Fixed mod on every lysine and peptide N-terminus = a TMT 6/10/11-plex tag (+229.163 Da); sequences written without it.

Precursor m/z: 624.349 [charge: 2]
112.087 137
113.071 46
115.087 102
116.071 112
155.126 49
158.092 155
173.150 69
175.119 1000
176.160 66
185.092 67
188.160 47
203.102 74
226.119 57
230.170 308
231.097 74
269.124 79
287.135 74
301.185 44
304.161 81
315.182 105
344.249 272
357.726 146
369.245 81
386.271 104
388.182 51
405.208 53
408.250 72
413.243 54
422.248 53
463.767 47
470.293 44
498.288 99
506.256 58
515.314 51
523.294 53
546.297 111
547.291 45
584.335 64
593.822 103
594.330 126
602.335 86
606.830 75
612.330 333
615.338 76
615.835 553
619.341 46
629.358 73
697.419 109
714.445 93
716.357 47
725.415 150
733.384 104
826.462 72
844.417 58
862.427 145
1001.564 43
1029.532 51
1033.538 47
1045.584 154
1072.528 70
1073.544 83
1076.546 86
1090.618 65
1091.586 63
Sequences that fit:
  RENITTER (confidence 99%)
Elemental formula: C48[13C]4H91N16[15N]O18 | Monoisotopic mass: 1246.6833 Da | Backbone bonds with an ion: 7 of 7
Peaks accounted for: y1 +R (175.119); y2 +E (304.161); y3 +T (405.208); y4 +T (506.256); y5 +I (619.341); y6 +N (733.384); y7 +E (862.427); b1 +R (386.271); b2 +E (515.314); b3 +N (629.358); b5²⁺ +IT (422.248); y1-NH3 (158.092); y2-NH3 (287.135); y3-NH3 (388.182); y6-NH3 (716.357); y7-H2O (844.417); b2-NH3 (498.288); b3-NH3 (612.330); b4-NH3 (725.415); b5-NH3 (826.462); b5-H2O²⁺ (413.243); b6-H2O²⁺ (463.767); precursor-H2O²⁺ (615.338); precursor-NH3²⁺ (615.835); int(TT-H2O) (185.092); int(TT) (203.102); int(TE) (231.097); immonium R-NH3 (112.087); tag ion (230.170)

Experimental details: Source species: Lathyrus oleraceus subsp. oleraceus. Enzymatic digestion was performed using trypsin. Instrument: Q Exactive (fragmentation by HCD).